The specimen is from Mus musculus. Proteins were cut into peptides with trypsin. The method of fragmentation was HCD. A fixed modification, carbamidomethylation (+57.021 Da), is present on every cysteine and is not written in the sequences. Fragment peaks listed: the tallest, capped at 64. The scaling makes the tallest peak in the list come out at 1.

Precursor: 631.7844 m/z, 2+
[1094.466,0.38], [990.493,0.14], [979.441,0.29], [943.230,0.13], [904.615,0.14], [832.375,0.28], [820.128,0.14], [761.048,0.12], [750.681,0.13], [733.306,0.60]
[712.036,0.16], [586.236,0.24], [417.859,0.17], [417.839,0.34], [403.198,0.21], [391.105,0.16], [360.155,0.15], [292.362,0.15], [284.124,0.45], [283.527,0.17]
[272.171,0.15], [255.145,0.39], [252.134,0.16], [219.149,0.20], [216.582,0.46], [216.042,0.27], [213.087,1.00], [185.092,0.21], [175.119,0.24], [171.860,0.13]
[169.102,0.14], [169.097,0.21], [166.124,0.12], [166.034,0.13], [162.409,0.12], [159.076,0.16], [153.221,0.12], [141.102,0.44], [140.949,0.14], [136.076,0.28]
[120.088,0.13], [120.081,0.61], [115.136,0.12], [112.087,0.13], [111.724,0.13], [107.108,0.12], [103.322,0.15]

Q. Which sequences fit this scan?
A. APDFVFY(+79.97)APR, probability 0.99

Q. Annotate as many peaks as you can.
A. 175.119 = y1; 272.171 = y2; 586.236 = y4; 733.306 = y5; 832.375 = y6; 979.441 = y7; 1094.466 = y8; 169.097 = b2; 284.124 = b3; 255.145 = y2-NH3; 141.102 = a2; 185.092 = internal PD-CO; 213.087 = internal PD; 360.155 = internal PDF; 391.105 = internal FY(+79.97); 112.087 = R-NH3 immonium; 120.081 = F immonium; 136.076 = Y immonium; 216.042 = Y(ph) immonium

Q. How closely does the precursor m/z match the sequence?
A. Error +0.8 ppm vs. calculated m/z 631.7839.

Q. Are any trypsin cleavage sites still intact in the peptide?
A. Zero missed sites.

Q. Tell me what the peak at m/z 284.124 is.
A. That peak, m/z 284.124, is b3: the first 3 residues (APD), charge 1+.